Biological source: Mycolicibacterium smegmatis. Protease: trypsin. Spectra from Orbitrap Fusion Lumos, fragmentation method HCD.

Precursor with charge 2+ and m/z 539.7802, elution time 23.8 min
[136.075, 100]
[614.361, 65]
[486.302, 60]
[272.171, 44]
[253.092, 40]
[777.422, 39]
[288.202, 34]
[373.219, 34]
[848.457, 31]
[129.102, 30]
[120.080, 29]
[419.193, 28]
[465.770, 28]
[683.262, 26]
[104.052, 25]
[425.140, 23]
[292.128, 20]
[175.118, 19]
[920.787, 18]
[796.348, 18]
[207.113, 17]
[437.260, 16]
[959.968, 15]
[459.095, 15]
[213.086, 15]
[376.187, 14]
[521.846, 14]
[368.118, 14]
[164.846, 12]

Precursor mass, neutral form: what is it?
The expression (m/z − 1.00728) × 2 evaluates to 1077.546 Da.

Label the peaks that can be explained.
136.075  Imm-Y
175.118  y1
213.086  b2-H2O
272.171  y2
292.128  internal YQ
373.219  y3
486.302  y4
614.361  y5
777.422  y6
848.457  y7

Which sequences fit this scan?
ETAYQLTPR
Reliability: 0.99

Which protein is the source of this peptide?
RemO protein (MSMEG_4962, A0R226), residues 196 to 204.

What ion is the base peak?
The m/z 136.075 peak is Imm-Y, meaning the immonium ion of tyrosine.

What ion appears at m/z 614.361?
The ion y5 accounts for m/z 614.361: the last 5 residues (QLTPR), charge 1+.

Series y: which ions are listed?
y1, y2, y3, y4, y5, y6 and y7.